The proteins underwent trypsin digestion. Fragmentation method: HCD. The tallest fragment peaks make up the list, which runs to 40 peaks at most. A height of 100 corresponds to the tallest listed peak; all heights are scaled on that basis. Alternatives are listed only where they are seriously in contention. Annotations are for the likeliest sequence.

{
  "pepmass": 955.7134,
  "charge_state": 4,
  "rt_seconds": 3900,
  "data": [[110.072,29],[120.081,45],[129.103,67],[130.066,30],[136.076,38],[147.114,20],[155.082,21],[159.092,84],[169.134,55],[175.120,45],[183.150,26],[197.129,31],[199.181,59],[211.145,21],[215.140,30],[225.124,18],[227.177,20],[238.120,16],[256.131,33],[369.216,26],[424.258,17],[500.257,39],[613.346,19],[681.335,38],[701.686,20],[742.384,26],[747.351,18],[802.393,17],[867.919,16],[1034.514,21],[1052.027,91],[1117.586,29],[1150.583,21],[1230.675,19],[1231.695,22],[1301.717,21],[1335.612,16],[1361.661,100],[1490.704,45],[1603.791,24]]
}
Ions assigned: y1 = 175.120 | y9 = 1034.514 | y12 = 1361.661 | y12++ = 681.335 | y13 = 1490.704 | y14 = 1603.791 | y14++ = 802.393 | y15++ = 867.919 | y19++ = 1052.027 | y19+++ = 701.686 | b2 = 227.177 | b12 = 1335.612 | a2 = 199.181 | int. GP = 155.082 | int. PV-CO = 169.134 | int. PV = 197.129 | int. TL = 215.140 | int. GPT-H2O = 238.120 | int. GPT = 256.131 | int. PGTL = 369.216 | int. PGTLM = 500.257 | int. PGTLMI = 613.346 | H immonium = 110.072 | F immonium = 120.081 | Y immonium = 136.076 | W immonium = 159.092
Assignment: LIDYGFHGPTM(ox)SWPVPGTLMIEPTESESKAELDR
Probability correct: 0.90
Modifications: oxidation on M11
Intensity explained: 73%
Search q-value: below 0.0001
Measured neutral mass: 3818.824 Da
Order taken from the database: D3-S12, W13-V15, P16-L19, P23-E25, S26-D33